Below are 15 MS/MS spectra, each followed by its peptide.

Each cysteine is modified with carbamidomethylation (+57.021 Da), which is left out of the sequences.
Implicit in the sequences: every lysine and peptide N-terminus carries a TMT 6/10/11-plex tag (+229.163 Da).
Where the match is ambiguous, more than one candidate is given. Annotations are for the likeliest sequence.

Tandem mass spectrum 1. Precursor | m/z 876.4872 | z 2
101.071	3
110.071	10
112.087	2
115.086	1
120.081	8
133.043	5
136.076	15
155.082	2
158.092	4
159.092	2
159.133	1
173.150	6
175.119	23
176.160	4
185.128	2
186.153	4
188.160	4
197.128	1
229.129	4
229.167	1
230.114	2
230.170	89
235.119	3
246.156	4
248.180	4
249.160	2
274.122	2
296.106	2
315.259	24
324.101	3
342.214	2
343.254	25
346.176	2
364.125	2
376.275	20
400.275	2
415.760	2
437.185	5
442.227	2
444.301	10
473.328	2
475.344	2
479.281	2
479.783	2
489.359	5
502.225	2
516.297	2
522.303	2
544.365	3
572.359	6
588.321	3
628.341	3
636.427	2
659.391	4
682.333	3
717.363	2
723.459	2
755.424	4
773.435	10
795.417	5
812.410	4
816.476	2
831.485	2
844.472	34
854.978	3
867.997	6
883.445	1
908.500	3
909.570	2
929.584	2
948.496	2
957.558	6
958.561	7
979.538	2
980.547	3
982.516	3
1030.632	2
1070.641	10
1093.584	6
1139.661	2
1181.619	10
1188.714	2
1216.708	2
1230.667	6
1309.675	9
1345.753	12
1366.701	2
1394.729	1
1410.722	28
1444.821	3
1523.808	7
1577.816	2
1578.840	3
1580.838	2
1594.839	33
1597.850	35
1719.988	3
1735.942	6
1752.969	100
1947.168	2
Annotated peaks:
175.119: y1
246.156: y2
522.303: y4
682.333: y5
795.417: y6
908.500: y7
979.538: y8
1093.584: y9
343.254: b1
444.301: b2
572.359: b3
659.391: b4
773.435: b5
844.472: b6
957.558: b7
1070.641: b8
1230.667: b9
158.092: y1-NH3
229.129: y2-NH3
342.214: y3-NH3
755.424: b5-H2O
315.259: a1
544.365: a3
816.476: a6
437.185: internal-LCY
101.071: Imm-Q
112.087: Imm-R-NH3
133.043: Imm-C(cam)
136.076: Imm-Y
230.170: whole tag
958.561: b7+i
First choice: ITQSNAILCYIAR [99%]
Theoretical neutral mass: 1750.9603 Da
Measured neutral mass: 1750.960 Da
Order not shown by the fragments: Y10-I11

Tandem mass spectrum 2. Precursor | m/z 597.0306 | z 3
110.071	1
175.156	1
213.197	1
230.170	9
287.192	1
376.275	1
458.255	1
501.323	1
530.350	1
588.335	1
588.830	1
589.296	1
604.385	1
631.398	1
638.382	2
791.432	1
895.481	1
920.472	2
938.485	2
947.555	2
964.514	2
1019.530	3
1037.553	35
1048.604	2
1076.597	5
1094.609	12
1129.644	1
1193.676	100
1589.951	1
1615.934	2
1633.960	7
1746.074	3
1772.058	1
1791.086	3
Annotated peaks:
376.275: y1
638.382: y7^2
287.192: b1
1129.644: b6
230.170: whole tag
First choice: GQVKEEGINK [90%]
Theoretical neutral mass: 1788.0714 Da
Measured neutral mass: 1788.070 Da
Order not shown by the fragments: Q2-V3, K4-E6, G7-N9

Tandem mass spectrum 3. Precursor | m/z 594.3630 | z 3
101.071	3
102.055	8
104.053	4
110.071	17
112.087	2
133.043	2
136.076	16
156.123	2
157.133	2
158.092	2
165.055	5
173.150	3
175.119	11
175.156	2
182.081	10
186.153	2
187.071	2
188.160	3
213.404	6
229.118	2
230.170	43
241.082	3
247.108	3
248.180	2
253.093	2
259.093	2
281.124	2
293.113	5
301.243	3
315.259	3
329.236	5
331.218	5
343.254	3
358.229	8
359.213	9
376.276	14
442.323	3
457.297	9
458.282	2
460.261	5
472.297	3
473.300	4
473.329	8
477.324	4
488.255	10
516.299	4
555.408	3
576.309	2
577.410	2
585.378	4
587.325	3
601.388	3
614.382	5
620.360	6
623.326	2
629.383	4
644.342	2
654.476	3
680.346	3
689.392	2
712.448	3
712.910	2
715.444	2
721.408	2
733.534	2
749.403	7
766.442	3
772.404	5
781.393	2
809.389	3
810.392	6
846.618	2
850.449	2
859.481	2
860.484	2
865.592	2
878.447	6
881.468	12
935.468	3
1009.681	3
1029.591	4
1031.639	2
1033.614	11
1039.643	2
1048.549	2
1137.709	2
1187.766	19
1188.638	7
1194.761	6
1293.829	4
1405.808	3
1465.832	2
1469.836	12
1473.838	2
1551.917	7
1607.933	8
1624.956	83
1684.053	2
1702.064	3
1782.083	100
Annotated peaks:
376.276: y1
733.534: y2
846.618: y3
1009.681: y4
1194.761: y6
1293.829: y7
359.213: b1
488.255: b2
587.325: b3
644.342: b4
772.404: b5
935.468: b6
1048.549: b7
1405.808: b8
331.218: a1
460.261: a2
101.071: Imm-Q
102.055: Imm-E
136.076: Imm-Y
230.170: whole tag
First choice: EEVGQYLKK [90%]
Theoretical neutral mass: 1780.0703 Da
Measured neutral mass: 1780.067 Da
Order not shown by the fragments: none

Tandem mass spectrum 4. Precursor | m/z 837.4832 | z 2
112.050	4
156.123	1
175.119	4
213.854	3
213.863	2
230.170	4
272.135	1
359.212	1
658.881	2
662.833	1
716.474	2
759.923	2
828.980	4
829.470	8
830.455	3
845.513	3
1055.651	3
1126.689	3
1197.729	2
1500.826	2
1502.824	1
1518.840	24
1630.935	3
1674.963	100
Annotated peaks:
175.119: y1
359.212: b1
716.474: b2
845.513: b3
1055.651: b5
1126.689: b6
1197.729: b7
272.135: y2-NH3
230.170: whole tag
First choice: EKEPIAASTNR [90%]
Theoretical neutral mass: 1672.9514 Da
Measured neutral mass: 1672.952 Da
Order not shown by the fragments: P4-I5, S8-N10

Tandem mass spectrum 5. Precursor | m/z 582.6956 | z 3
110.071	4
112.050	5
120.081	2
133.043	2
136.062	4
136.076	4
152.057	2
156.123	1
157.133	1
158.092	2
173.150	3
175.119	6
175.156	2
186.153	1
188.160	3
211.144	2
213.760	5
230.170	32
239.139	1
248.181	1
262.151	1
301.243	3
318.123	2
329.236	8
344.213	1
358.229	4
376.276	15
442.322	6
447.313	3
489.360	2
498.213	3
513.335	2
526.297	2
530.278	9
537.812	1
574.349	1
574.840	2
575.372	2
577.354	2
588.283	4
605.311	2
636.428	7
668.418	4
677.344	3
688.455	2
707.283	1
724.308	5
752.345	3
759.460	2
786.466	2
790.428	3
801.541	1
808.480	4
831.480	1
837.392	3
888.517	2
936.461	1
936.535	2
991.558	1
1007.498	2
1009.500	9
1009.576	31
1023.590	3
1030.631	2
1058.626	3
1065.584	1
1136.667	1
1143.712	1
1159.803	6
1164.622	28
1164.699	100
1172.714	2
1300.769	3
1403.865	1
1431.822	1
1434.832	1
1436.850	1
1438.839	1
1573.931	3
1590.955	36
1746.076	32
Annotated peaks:
376.276: y1
447.313: y2
575.372: y3
688.455: y4
801.541: y5
344.213: b1
588.283: b3
1058.626: b5
577.354: b6-H2O^2
1030.631: a5
1746.076: prec
230.170: whole tag
First choice: NEDKLLQAK [90%]
Theoretical neutral mass: 1745.0656 Da
Measured neutral mass: 1745.065 Da
Order not shown by the fragments: E2-D3

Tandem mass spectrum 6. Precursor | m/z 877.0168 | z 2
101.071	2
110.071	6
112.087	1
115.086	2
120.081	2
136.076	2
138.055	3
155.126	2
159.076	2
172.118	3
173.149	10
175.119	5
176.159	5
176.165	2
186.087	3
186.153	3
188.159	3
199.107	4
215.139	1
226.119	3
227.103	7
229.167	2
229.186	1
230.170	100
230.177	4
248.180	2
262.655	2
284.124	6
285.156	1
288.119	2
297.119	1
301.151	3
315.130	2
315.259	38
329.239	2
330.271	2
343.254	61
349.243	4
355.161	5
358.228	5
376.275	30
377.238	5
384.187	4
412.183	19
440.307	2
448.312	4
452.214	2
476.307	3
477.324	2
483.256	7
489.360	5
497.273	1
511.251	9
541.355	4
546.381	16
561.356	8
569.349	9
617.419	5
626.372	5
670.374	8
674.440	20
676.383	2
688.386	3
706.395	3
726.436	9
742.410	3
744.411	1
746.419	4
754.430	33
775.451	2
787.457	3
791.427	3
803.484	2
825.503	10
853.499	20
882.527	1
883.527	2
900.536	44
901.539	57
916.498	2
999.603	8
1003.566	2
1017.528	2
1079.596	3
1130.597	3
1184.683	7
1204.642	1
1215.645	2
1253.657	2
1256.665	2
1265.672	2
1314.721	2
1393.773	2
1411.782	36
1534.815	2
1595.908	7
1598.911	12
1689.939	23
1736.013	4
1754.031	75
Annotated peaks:
376.275: y1
489.360: y2
546.381: y3
617.419: y4
674.440: y5
803.484: y6
900.536: y7
999.603: y8
1184.683: y10
343.254: b1
440.307: b2
569.349: b3
626.372: b4
754.430: b5
853.499: b6
1079.596: b8
882.527: y7-H2O
315.259: a1
541.355: a3
726.436: a5
825.503: a6
186.087: internal-GAG
284.124: internal-PEG
285.156: internal-GQV
297.119: internal-EGQ-H2O
315.130: internal-EGQ
355.161: internal-PEGA
412.183: internal-PEGQ
511.251: internal-PEGQV
101.071: Imm-Q
230.170: whole tag
First choice: LPEGQVPEGAGLK [99%]
Theoretical neutral mass: 1752.0187 Da
Measured neutral mass: 1752.019 Da
Order not shown by the fragments: none

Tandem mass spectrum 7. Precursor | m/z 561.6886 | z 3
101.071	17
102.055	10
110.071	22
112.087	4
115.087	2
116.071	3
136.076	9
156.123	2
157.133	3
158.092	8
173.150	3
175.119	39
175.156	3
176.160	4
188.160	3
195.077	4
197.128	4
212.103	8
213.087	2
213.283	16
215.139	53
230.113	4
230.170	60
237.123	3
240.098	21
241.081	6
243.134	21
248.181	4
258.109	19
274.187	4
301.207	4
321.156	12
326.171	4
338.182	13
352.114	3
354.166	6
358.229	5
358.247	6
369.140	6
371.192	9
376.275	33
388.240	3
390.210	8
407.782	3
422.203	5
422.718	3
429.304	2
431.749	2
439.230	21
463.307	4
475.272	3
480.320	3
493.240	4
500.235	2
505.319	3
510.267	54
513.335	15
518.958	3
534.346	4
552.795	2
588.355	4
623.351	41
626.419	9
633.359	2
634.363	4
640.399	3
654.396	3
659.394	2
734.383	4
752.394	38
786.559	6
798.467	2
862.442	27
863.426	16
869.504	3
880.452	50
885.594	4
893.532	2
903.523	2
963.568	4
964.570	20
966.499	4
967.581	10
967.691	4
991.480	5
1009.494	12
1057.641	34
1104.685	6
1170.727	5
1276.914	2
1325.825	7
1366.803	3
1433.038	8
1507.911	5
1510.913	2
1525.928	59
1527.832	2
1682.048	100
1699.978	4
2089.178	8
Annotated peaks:
376.275: y1
513.335: y2
626.419: y3
798.467: y5
869.504: y6
1325.825: y8
358.229: b1
358.247: b2^2
407.782: b3^2
885.594: b4
1057.641: b6
1170.727: b7
654.396: b8^2
786.559: a3
101.071: Imm-Q
110.071: Imm-H
230.170: whole tag
First choice: QKVAGDLHK [90%]
Theoretical neutral mass: 1682.0448 Da
Measured neutral mass: 1682.044 Da
Order not shown by the fragments: G5-D6

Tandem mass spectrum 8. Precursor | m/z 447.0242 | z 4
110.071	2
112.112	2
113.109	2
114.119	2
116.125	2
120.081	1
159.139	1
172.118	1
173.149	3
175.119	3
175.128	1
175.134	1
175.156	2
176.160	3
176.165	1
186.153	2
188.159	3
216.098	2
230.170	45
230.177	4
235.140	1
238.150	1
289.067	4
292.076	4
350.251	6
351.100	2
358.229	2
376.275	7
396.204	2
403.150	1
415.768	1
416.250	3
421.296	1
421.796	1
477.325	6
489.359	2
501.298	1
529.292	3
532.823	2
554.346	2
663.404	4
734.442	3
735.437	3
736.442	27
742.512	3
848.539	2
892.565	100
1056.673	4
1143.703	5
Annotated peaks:
175.119: y1
742.512: y4
421.296: y5^2
1056.673: y7
1143.703: y8
358.229: b1
529.292: b3
501.298: a3
230.170: whole tag
421.796: y5^2+i
First choice: QGNLSSQVPLKR [90%]
Theoretical neutral mass: 1784.0674 Da
Measured neutral mass: 1784.068 Da
Order not shown by the fragments: G2-N3, S6-Q7, P9-K11

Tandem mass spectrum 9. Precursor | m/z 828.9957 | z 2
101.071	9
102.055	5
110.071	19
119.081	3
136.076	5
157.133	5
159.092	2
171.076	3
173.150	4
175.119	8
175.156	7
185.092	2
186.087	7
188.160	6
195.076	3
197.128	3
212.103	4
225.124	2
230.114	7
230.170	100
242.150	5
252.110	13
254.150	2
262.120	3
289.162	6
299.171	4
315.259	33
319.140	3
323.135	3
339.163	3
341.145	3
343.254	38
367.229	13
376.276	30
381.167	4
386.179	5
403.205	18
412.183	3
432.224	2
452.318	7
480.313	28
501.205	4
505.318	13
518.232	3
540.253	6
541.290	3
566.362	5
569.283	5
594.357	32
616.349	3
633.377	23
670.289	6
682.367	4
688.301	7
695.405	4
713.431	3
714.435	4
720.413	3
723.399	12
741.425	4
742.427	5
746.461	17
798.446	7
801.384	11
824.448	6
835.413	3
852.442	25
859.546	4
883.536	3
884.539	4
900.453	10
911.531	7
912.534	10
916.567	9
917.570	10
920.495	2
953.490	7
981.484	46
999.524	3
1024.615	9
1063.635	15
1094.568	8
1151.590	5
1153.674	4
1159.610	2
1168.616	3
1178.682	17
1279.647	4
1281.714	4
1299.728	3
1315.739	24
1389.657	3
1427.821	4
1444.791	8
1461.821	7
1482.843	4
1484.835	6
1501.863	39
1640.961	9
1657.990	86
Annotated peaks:
376.276: y1
505.318: y2
633.377: y3
746.461: y4
859.546: y5
916.567: y6
1063.635: y7
343.254: b1
480.313: b2
594.357: b3
741.425: b4
798.446: b5
911.531: b6
1024.615: b7
1281.714: b9
616.349: y3-NH3
315.259: a1
452.318: a2
566.362: a3
713.431: a4
883.536: a6
319.140: internal-NFG
432.224: internal-NFGL
101.071: Imm-Q
102.055: Imm-E
110.071: Imm-H
230.170: whole tag
917.570: y6+i
First choice: IHNFGLIQEK [99%]
Theoretical neutral mass: 1655.9765 Da
Measured neutral mass: 1655.977 Da
Order not shown by the fragments: none

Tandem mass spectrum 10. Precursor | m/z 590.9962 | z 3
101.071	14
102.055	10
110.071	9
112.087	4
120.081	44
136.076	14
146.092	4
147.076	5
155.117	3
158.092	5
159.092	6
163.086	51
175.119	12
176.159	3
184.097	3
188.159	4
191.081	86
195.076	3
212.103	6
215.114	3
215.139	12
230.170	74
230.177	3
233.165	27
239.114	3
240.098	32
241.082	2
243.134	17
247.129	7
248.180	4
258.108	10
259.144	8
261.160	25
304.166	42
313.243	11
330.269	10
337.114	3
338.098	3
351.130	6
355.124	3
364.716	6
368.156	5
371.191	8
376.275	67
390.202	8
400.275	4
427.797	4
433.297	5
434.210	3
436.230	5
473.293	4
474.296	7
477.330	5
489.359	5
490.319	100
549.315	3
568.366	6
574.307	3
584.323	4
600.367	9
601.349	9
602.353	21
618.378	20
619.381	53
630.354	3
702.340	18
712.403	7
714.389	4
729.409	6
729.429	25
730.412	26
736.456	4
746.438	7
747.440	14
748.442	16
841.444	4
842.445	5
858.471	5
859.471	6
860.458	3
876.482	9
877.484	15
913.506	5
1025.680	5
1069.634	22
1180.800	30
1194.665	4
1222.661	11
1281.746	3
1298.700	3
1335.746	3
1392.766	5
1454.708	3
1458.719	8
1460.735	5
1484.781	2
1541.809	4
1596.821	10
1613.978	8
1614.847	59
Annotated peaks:
175.119: y1
436.230: y4
549.315: y5
1069.634: y7
1298.700: y9
1484.781: y10
702.340: b4
1222.661: b6
1335.746: b7
1392.766: b8
158.092: y1-NH3
215.114: y2-NH3
584.323: y8-NH3^2
1194.665: a6
112.087: Imm-R-NH3
120.081: Imm-F
136.076: Imm-Y
159.092: Imm-W
230.170: whole tag
First choice: GWNDYKLGFGR [90%]
Theoretical neutral mass: 1769.9619 Da
Measured neutral mass: 1769.967 Da
Order not shown by the fragments: N3-D4, Y5-K6, F9-G10

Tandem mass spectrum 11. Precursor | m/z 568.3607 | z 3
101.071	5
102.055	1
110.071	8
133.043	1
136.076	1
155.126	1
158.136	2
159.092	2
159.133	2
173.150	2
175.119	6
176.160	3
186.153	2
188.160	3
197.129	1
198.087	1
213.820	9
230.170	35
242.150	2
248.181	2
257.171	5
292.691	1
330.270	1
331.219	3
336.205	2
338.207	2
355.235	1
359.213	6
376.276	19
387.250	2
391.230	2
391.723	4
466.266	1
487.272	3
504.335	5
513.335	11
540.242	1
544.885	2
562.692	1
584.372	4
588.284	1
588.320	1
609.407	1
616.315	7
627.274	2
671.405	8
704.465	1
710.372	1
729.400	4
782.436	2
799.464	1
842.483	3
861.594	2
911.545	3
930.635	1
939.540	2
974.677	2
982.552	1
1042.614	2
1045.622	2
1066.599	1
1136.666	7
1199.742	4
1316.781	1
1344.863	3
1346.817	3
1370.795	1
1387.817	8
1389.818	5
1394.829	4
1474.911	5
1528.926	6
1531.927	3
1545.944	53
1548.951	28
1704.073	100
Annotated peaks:
376.276: y1
504.335: y2
861.594: y3
974.677: y4
1344.863: y7
359.213: b1
487.272: b2
616.315: b3
729.400: b4
842.483: b5
1199.742: b6
331.219: a1
588.320: a3
562.692: prec-NH3^3
101.071: Imm-Q
102.055: Imm-E
230.170: whole tag
First choice: EQELLKQK [90%]
Theoretical neutral mass: 1702.0598 Da
Measured neutral mass: 1702.060 Da
Order not shown by the fragments: none

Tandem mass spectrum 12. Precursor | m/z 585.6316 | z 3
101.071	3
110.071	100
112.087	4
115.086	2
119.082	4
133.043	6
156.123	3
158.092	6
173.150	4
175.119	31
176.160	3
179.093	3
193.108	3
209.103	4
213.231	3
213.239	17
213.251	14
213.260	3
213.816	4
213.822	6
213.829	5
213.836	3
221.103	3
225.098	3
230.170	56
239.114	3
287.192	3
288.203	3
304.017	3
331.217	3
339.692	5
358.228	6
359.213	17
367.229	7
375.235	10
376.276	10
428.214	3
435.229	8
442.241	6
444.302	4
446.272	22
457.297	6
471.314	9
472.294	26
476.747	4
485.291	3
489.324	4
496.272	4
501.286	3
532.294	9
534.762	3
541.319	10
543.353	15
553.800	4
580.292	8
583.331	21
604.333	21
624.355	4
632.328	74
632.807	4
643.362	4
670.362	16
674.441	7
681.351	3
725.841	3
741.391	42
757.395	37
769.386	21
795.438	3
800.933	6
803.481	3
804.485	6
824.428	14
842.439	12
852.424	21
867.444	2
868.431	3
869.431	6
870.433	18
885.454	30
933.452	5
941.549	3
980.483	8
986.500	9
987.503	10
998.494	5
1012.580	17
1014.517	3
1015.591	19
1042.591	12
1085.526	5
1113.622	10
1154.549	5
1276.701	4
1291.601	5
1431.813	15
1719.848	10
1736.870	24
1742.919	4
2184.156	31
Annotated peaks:
175.119: y1
288.203: y2
375.235: y3
446.272: y4
583.331: y5
670.362: y6
757.395: y7
885.454: y8
986.500: y9
359.213: b1
472.294: b2
632.328: b3
769.386: b4
870.433: b5
998.494: b6
1085.526: b7
158.092: y1-NH3
867.444: y8-H2O
868.431: y8-NH3
852.424: b5-H2O
980.483: b6-H2O
1154.549: b8-H2O
1291.601: b9-H2O
331.217: a1
444.302: a2
604.333: a3
741.391: a4
842.439: a5
209.103: internal-HA
221.103: internal-HT-H2O
225.098: internal-SH
239.114: internal-HT
101.071: Imm-Q
110.071: Imm-H
112.087: Imm-R-NH3
133.043: Imm-C(cam)
230.170: whole tag
987.503: y9+i
First choice: ELCHTQSSHASLR [99%]
Theoretical neutral mass: 1753.8733 Da
Measured neutral mass: 1753.873 Da
Order not shown by the fragments: none

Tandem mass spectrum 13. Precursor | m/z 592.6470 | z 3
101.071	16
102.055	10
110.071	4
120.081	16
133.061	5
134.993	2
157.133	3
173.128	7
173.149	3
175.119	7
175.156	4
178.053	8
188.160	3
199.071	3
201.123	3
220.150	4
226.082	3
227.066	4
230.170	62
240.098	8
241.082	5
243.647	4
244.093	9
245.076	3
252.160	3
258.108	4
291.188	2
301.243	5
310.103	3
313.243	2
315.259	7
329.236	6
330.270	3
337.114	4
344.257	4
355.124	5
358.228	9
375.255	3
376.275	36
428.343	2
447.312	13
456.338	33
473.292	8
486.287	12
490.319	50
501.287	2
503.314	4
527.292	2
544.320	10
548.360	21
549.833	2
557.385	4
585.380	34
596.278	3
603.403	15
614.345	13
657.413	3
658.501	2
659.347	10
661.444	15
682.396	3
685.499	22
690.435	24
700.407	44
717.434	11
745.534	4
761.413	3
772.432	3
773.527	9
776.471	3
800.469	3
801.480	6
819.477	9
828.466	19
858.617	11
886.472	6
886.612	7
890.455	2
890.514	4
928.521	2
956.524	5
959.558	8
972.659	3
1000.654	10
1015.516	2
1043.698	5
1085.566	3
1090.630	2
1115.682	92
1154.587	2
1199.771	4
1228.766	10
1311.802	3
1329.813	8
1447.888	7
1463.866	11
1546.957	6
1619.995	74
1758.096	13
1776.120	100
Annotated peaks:
175.119: y1
544.320: y4
659.347: y5
772.432: y6
886.472: y7
1015.516: y8
358.228: b1
486.287: b2
614.345: b3
761.413: b4
890.455: b5
527.292: y4-NH3
101.071: Imm-Q
102.055: Imm-E
120.081: Imm-F
230.170: whole tag
First choice: QQQFENLDQQLR [90%]
Theoretical neutral mass: 1774.9165 Da
Measured neutral mass: 1774.919 Da
Order not shown by the fragments: Q9-L11

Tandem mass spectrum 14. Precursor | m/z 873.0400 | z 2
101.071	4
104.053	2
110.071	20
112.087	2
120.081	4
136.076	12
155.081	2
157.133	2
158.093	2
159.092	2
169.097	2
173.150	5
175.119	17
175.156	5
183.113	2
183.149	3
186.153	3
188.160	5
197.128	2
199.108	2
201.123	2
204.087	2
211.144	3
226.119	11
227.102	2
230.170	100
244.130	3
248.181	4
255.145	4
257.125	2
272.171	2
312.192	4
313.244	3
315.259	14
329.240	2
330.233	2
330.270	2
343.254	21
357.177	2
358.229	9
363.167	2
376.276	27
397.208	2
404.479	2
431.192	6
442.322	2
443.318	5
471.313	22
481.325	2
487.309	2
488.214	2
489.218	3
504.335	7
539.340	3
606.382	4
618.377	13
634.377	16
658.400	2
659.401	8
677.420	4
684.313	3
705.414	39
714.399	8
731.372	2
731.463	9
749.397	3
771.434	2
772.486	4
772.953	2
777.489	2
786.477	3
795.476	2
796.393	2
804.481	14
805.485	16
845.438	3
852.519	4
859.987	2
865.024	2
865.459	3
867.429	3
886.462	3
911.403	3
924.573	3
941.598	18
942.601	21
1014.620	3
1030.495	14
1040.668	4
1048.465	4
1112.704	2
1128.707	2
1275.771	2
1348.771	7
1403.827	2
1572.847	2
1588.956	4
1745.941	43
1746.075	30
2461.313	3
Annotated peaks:
376.276: y1
504.335: y2
618.377: y3
731.463: y4
941.598: y6
1040.668: y7
343.254: b1
471.313: b2
634.377: b3
705.414: b4
804.481: b5
1014.620: b7
487.309: y2-NH3
924.573: y6-NH3
786.477: b5-H2O
315.259: a1
443.318: a2
606.382: a3
677.420: a4
363.167: internal-QYA
101.071: Imm-Q
136.076: Imm-Y
230.170: whole tag
942.601: y6+i
First choice: LQYAVPIINQK [99%]
Theoretical neutral mass: 1744.0653 Da
Measured neutral mass: 1744.065 Da
Order not shown by the fragments: P6-I7

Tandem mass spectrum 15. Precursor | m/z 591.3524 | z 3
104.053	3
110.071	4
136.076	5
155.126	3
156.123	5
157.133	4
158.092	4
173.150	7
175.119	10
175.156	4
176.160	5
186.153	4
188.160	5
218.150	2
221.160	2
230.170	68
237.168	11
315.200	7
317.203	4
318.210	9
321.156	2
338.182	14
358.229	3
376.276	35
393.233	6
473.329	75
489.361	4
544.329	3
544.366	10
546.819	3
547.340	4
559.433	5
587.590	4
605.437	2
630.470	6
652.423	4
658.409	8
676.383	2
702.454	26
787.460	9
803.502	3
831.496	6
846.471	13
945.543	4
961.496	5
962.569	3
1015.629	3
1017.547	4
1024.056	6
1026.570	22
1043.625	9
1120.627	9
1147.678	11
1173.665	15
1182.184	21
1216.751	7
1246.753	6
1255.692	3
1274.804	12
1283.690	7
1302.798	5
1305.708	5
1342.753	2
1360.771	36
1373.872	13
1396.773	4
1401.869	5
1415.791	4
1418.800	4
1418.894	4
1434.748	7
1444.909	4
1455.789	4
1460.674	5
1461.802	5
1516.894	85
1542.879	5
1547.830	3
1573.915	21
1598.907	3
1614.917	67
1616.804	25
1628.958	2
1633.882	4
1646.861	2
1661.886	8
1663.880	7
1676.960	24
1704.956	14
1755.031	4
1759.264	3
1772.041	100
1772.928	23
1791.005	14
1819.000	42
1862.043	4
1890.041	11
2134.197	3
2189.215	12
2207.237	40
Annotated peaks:
376.276: y1
489.361: y2
652.423: y3
1120.627: b6
1283.690: b7
1396.773: b8
1255.692: a7
1772.041: prec
136.076: Imm-Y
230.170: whole tag
First choice: TKESSEYLK [85%]; or other [15%]
Theoretical neutral mass: 1771.0336 Da
Measured neutral mass: 1771.035 Da
Order not shown by the fragments: T1-E6

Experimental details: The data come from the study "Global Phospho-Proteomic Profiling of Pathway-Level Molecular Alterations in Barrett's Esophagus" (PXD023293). The specimen is from Homo sapiens. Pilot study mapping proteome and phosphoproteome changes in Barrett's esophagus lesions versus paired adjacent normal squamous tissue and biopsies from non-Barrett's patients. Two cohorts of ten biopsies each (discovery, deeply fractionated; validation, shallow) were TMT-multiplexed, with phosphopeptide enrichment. The proteins were cleaved with trypsin. Measurements were performed with Q Exactive HF-X as the instrument. Processing: isotope clusters collapsed and converted to charge 1; other peaks left as measured.